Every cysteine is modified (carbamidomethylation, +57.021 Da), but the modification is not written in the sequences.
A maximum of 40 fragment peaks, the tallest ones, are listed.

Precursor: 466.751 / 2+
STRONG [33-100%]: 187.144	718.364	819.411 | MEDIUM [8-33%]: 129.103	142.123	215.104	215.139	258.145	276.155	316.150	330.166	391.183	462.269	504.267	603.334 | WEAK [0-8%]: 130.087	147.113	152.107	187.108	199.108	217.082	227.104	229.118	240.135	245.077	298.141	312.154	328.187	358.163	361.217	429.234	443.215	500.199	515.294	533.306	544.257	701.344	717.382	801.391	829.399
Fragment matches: 147.113 y1, 276.155 y2, 391.183 y3, 504.267 y4, 603.334 y5, 718.364 y6, 819.411 y7, 215.139 b2, 330.166 b3, 429.234 b4, 129.103 y1-H2O, 130.087 y1-NH3, 258.145 y2-H2O, 312.154 b3-H2O, 187.144 a2, 187.108 int(DV-CO), 215.104 int(DV), 217.082 int(TD), 229.118 int(LD), 245.077 int(DQ[Deamidated]), 298.141 int(TDV-H2O), 316.150 int(TDV), 328.187 int(DVL), 358.163 int(LDQ[Deamidated]), 443.215 int(DVLD)
Best hit: ITDVLDQ[Deamidated]K
Chance of being right: 99%
Theoretical neutral mass: 931.4862 Da
Matched intensity: 85%
Taxon: Homo sapiens
Measured neutral mass: 931.487 Da

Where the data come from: Species of origin: Homo sapiens. The proteins underwent trypsin digestion. Fragmentation was done with HCD.